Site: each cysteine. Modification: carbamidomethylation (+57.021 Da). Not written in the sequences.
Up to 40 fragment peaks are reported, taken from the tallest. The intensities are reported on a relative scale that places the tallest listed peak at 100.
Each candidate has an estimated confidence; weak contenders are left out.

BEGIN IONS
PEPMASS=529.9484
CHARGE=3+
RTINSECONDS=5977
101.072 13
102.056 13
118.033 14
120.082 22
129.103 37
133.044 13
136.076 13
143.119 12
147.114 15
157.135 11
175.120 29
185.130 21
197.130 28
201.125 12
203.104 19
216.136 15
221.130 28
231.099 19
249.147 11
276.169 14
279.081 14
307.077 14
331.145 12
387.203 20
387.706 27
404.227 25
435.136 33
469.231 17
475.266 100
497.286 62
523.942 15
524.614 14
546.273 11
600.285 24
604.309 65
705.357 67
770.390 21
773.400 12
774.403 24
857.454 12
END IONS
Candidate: (-17.03)-QISKCLGLTEAQTR
Confidence: almost certain, 99%
Modifications: cyclisation to pyroglutamate on the N-terminus
Molecular formula: C66H114N20O23S
Calculated mass: 1586.8086 Da
Matched intensity: 56%
Bonds covered: 8 of 13
Source protein: Carbamoyl-phosphate synthase [ammonia], mitochondrial (CPS1, P31327)
Position in protein: 916-929
Species: Homo sapiens
Ion assignments:
m/z 175.120: y_1
m/z 276.169: y_2
m/z 404.227: y_3
m/z 475.266: y_4
m/z 604.309: y_5
m/z 705.357: y_6
m/z 600.285: b_5
m/z 770.390: b_7
m/z 387.203: y_3-17
m/z 857.454: y_8-18
m/z 197.130: a_2
m/z 523.942: precursor-18(3+)
m/z 201.125: int. IS
m/z 203.104: int. TE-28
m/z 216.136: int. SK
m/z 231.099: int. TE
m/z 331.145: int. CLG
m/z 101.072: imm. Q
m/z 102.056: imm. E
m/z 133.044: imm. C(cam)

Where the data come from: The sample originates from Homo sapiens. The sample: method: Q Exactive, LC-MS/MS. The protease used was trypsin. Precursor fragmentation: HCD.